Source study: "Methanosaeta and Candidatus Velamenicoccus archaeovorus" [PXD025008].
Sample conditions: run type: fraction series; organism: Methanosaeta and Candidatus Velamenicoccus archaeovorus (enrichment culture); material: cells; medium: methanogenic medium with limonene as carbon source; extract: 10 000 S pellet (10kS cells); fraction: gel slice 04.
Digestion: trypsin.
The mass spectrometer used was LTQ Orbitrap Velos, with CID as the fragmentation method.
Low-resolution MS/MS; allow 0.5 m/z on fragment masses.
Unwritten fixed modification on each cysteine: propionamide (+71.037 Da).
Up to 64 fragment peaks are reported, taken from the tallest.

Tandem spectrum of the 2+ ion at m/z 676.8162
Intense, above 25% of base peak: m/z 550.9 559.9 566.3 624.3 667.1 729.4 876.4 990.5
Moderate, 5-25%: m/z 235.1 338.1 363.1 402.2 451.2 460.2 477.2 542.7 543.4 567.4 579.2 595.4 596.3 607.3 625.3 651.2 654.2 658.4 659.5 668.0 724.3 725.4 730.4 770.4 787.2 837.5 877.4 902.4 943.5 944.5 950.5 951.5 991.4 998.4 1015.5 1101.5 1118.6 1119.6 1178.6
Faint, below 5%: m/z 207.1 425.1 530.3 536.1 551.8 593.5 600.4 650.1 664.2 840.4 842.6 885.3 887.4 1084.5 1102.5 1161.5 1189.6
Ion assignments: y2 338.1; y3 451.2; y4 566.3; y5 729.4; y6 876.4; y7 990.5; y8 1118.6; y8^2 559.9; y9 1189.6; y9^2 595.4; b2 235.1; b3 363.1; b4 477.2; b5 624.3; b6 787.2; b7 902.4; b8 1015.5; b9 1178.6; y8-NH3 1101.5; y8-H2O^2 550.9; b4-NH3 460.2; b5-NH3 607.3; b6-NH3 770.4; b7-NH3 885.3; b8-NH3 998.4; b9-NH3 1161.5; a2 207.1; y4 M+1 567.4; b5 M+1 625.3; y5 M+1 730.4; y6 M+1 877.4; y7 M+1 991.4; y8-NH3 M+1 1102.5; y8 M+1 1119.6
Peptide call: YAQNFYDLYR
ID confidence: confident
Monoisotopic mass: 1351.6197 Da; Precursor mass error: -1.4 ppm; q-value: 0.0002; Precursor neutral mass: 1351.618 Da